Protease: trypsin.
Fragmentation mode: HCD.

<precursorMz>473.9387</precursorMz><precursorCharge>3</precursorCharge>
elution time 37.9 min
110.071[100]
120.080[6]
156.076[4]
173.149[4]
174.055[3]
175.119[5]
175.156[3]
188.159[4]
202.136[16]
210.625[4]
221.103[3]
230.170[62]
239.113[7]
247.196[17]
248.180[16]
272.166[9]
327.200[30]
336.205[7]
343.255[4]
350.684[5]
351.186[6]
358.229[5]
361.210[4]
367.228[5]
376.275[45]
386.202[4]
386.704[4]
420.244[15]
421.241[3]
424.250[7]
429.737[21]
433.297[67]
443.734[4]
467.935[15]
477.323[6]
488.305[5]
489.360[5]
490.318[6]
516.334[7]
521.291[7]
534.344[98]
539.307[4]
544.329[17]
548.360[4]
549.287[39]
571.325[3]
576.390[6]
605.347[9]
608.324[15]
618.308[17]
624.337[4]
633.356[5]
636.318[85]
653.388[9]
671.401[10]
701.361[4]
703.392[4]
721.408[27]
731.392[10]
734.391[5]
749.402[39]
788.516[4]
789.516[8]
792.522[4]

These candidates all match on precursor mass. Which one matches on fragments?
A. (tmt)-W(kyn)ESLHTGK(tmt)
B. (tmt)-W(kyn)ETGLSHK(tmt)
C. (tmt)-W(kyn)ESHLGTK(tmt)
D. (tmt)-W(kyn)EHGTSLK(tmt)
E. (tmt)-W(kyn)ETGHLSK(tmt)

A
For the b and y ions, the match counts are 10 for A, 3 for B, 7 for C, 5 for D and 4 for E.

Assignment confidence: 90%
Fragment annotation: 110.071 imm. H; 221.103 int. HT-H2O; 230.170 whole tag; 239.113 int. HT; 327.200 y4-H2O++; 336.205 y4++; 376.275 y1; 420.244 b1; 433.297 y2; 443.734 b5++; 467.935 precursor-H2O+++; 516.334 y3-H2O; 521.291 a2; 534.344 y3; 549.287 b2; 608.324 a3; 618.308 b3-H2O; 636.318 b3; 653.388 y4-H2O; 671.401 y4; 721.408 a4; 731.392 b4-H2O; 749.402 b4